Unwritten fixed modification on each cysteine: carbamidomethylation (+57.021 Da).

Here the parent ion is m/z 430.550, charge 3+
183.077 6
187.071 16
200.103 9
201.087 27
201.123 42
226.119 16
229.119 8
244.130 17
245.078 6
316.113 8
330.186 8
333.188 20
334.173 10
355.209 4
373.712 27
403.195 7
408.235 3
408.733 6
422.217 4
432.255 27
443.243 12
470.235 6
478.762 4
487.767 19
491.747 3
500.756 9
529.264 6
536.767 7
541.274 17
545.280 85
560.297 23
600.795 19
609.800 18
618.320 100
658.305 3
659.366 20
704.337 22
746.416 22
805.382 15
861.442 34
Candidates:
1) AEDIDKGEVSAR (99%)
Mods: none | Formula: C52H88N16O22 | Monoisotopic mass: 1288.6259 Da | Share of listed intensity explained: 72% | Cleavages seen: 8 of 11 | Protein's organism: Homo sapiens | Measured neutral mass: 1288.628 Da
Labelled peaks: 333.188 = y(3); 432.255 = y(4); 618.320 = y(6); 746.416 = y(7); 373.712 = y(7)²⁺; 861.442 = y(8); 487.767 = y(9)²⁺; 545.280 = y(10)²⁺; 609.800 = y(11)²⁺; 201.087 = b(2); 316.113 = b(3); 422.217 = y(8)-H2O²⁺; 478.762 = y(9)-H2O²⁺; 536.767 = y(10)-NH3²⁺; 600.795 = y(11)-H2O²⁺; 183.077 = b(2)-H2O; 187.071 = GE internal; 201.123 = DI-CO internal; 229.119 = DI internal; 244.130 = DK internal; 245.078 = ED internal

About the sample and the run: The sample originates from Homo sapiens. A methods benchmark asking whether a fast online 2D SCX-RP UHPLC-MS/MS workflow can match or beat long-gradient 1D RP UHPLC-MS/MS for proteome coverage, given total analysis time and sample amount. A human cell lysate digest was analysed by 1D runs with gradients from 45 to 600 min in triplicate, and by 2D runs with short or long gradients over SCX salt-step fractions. Experimental condition: run type: fraction series; material: cell lysate tryptic digest; method: 2D SCX-RP UHPLC-MS/MS, short gradients; fraction: SCX 20 mM salt step. The data were collected using HCD fragmentation.